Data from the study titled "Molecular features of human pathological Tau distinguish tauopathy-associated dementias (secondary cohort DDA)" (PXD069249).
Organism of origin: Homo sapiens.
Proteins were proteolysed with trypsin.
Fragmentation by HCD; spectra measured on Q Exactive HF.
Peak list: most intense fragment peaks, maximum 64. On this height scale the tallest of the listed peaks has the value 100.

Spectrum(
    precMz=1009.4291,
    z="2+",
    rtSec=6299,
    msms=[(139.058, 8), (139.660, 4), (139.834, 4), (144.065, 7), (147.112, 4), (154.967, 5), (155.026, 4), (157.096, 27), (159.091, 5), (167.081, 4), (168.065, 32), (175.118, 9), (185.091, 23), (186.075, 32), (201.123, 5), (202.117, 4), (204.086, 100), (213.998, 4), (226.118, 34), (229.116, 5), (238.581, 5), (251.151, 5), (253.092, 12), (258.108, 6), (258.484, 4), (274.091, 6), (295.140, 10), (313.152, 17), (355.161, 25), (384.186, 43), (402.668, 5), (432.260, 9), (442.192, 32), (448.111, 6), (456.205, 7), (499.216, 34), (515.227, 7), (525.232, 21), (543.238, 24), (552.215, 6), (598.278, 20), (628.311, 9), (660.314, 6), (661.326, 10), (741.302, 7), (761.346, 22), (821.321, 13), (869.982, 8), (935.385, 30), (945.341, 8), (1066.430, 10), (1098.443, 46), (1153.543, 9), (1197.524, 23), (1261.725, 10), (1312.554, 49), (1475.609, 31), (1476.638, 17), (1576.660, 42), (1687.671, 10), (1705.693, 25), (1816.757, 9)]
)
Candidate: SPQETYDVYC[+71.0371]YVDHLD [confident]
Modified residues: propionamide on C10; Chemical formula: C89H124N20O32S; Calculated monoisotopic mass: 2016.8411 Da; Backbone bonds with an ion: 12 of 15; Protein: Versican core protein (VCAN, P13611); Residues: 234-249; Species: Homo sapiens; Precursor neutral mass: 2016.844 Da; Residues the ladder does not order: S1-P2, H14-D16
Peaks accounted for: y(3) 384.186, y(4) 499.216, y(5) 598.278, y(6) 761.346, y(7) 935.385, y(8) 1098.443, y(9) 1197.524, y(10) 1312.554, y(11) 1475.609, y(12) 1576.660, y(13) 1705.693, b(2) 185.091, b(3) 313.152, b(4) 442.192, b(5) 543.238, b(7) 821.321, y(2)-H2O 229.116, y(13)-H2O 1687.671, y(14)-NH3 1816.757, b(2)-H2O 167.081, b(3)-H2O 295.140, b(5)-H2O 525.232, b(9)-NH3 1066.430, a(2) 157.096, int PQ 226.118, int HL 251.151, int DH 253.092, int QE 258.108, int PQE 355.161, int PQET 456.205, int YVDH 515.227